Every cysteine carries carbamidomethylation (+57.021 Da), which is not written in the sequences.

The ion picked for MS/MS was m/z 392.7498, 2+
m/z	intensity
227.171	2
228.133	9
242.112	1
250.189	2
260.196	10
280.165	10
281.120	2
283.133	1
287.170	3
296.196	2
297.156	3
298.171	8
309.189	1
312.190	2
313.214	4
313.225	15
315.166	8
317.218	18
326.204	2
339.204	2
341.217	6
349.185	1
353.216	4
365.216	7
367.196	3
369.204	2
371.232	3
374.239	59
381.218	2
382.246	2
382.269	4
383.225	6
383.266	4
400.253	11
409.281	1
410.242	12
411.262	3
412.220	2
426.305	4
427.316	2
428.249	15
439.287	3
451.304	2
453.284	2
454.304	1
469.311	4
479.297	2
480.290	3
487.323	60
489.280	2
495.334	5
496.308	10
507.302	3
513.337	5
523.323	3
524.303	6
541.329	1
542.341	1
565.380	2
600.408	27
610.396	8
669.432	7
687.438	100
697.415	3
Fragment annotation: y2+ 260.20, y3+ 317.22, y4+ 374.24, y5+ 487.32, y6+ 600.41, y7+ 687.44, b4+ 411.26, y7-H2O+ 669.43, b3-H2O+ 280.17, a4+ 383.27, int LGG 228.13, int LLGG 341.22
Candidate peptides:
- PSLLGGLK (confidence 99%)
PTMs: none
Formula: C36H65N9O10
Theoretical neutral mass: 783.4854 Da
Error: -0.5 ppm
Bond coverage: 6 of 7
Source protein: ATP synthase subunit delta (atpH, B8H5I3)
Protein positions: 151-158
Taxon: Caulobacter vibrioides
Neutral mass: 783.485 Da
Stretches of unproven order: L7-K8

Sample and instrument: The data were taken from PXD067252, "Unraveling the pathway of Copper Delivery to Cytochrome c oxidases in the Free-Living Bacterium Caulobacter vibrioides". The sample under study is from Caulobacter vibrioides NA1000. The sample: strain: NA1000; material: whole cells. Peptides were produced with trypsin as the protease. Spectrometer: timsTOF Pro.